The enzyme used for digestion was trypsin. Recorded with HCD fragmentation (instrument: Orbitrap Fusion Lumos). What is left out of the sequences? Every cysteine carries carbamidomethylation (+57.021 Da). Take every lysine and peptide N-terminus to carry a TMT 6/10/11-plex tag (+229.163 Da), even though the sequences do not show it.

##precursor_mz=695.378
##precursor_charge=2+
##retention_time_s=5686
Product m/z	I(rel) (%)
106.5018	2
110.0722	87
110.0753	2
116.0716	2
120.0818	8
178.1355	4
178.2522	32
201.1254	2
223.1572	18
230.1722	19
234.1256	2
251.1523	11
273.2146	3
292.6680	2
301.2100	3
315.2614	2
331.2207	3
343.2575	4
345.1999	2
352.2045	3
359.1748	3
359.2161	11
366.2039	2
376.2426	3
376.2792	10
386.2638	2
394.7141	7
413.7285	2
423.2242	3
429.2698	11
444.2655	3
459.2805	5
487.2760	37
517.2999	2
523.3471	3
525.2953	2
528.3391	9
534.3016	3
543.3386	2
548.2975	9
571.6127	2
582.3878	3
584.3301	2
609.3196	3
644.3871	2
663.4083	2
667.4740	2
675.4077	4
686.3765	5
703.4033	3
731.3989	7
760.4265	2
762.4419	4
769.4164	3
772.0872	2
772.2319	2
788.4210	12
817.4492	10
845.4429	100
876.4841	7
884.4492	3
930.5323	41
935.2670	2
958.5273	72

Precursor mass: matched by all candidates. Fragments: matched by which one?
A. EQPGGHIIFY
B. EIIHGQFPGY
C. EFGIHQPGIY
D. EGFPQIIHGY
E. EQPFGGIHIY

E.

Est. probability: 0.99
Peak labels:
359.22 → b1+ +E
487.28 → b2+ +Q
584.33 → b3+ +P
731.40 → b4+ +F
788.42 → b5+ +G
845.44 → b6+ +G
958.53 → b7+ +I
548.30 → b8++ +H
331.22 → a1+
459.28 → a2+
703.40 → a4+
760.43 → a5+
817.45 → a6+
930.53 → a7+
686.38 → precursor-H2O++
223.16 → internal IH-CO
251.15 → internal IH
359.17 → internal PFGG
609.32 → internal PFGGIH
110.07 → imm H
120.08 → imm F
230.17 → cleaved tag